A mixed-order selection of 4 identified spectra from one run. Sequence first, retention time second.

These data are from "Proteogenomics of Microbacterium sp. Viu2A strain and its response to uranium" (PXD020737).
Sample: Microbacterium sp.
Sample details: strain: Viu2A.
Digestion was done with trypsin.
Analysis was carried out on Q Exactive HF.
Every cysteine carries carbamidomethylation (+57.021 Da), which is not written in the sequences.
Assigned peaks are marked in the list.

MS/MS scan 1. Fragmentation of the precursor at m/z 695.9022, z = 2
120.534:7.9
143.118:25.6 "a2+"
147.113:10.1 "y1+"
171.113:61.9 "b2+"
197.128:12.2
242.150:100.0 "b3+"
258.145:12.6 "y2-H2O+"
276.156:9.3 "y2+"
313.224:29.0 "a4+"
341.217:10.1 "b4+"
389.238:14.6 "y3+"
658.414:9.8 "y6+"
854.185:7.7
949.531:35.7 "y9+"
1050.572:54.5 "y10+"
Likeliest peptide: LGAVTGAYVAVIEK
Estimated probability: 99%
RT: 78.3 min

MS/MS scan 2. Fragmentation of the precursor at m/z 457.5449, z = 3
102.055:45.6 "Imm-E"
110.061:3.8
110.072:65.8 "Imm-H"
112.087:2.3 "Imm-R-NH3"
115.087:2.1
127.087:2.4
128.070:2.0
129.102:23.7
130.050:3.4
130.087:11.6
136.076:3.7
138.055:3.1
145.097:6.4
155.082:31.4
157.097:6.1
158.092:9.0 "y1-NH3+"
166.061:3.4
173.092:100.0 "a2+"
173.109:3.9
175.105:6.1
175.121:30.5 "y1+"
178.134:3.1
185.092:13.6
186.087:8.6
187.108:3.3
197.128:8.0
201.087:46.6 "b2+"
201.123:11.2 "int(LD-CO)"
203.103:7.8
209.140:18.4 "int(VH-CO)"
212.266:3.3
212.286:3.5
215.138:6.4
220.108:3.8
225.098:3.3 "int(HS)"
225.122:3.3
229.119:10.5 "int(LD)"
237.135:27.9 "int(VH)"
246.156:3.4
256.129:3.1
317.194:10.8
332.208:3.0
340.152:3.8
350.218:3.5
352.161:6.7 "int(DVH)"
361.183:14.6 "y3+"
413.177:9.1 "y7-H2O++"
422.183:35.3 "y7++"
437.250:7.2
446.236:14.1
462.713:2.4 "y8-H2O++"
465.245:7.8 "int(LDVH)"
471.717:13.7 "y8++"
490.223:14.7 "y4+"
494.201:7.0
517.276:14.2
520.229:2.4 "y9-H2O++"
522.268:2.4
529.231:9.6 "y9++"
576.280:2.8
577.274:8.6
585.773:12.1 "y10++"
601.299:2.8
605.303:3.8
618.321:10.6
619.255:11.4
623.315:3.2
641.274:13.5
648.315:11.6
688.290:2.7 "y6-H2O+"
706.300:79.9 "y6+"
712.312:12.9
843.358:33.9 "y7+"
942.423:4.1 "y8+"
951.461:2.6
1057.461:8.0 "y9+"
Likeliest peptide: AELDVHSEEGER
Estimated probability: 99%
RT: 24.1 min

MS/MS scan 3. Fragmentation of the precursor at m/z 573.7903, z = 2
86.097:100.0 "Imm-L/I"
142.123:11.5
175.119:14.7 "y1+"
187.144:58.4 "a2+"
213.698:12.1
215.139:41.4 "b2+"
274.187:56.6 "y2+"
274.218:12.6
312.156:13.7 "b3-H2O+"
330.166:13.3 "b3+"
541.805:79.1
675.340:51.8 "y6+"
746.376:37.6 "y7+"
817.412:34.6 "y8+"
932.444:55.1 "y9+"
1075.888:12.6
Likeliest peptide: ITDAATANDVR
Estimated probability: 99%
RT: 23.0 min

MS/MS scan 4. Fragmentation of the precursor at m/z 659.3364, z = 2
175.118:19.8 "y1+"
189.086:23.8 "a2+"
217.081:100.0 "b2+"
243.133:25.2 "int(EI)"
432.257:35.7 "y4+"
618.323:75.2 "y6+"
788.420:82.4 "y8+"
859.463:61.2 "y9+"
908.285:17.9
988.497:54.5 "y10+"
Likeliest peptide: SEIEAGIADGSIR
Estimated probability: 99%
RT: 57.4 min